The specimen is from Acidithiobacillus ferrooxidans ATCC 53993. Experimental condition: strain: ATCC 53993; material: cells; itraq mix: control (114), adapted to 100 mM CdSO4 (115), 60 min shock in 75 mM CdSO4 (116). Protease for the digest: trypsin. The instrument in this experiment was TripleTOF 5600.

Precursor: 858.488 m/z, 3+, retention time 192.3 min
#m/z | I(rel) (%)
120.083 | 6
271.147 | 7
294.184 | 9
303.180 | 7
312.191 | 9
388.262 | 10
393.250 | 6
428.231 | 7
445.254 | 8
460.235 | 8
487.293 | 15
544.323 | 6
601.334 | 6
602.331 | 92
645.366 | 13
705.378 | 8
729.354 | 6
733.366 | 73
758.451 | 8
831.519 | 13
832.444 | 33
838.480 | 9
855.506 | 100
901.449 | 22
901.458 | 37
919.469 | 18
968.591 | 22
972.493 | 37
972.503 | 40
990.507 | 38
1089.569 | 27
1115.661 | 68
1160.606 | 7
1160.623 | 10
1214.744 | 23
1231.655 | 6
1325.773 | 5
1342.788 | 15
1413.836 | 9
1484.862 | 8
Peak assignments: 445.254 -> y5 | 544.323 -> y6 | 645.366 -> y7 | 758.451 -> y8 | 855.506 -> y9 | 968.591 -> y10 | 1115.661 -> y11 | 1214.744 -> y12 | 1342.788 -> y13 | 1413.836 -> y14 | 1484.862 -> y15 | 303.180 -> b2 | 487.293 -> b4 | 602.331 -> b5 | 733.366 -> b6 | 832.444 -> b7 | 919.469 -> b8 | 990.507 -> b9 | 1089.569 -> b10 | 1160.606 -> b11 | 1231.655 -> b12 | 428.231 -> y5-NH3 | 838.480 -> y9-NH3 | 1325.773 -> y13-NH3 | 901.458 -> b8-H2O | 972.493 -> b9-H2O | 388.262 -> a3 | 705.378 -> a6 | 294.184 -> int. PLT-H2O | 312.191 -> int. PLT | 120.083 -> Imm-F
Assignment: [iTRAQ4plex]-GTLADMVSAVAAQVFIPLTVGGGVR
Estimated probability: 99%
Modifications: an iTRAQ 4-plex tag on the N-terminus
Calculated mass: 2572.4169 Da
Backbone bonds with an ion: 18 of 24
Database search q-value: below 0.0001
Source protein: Imidazole glycerol phosphate synthase subunit HisF (hisF, B5EQF2)
Protein positions: 60-84
Organism: Acidithiobacillus ferrooxidans
Precursor neutral mass: 2572.442 Da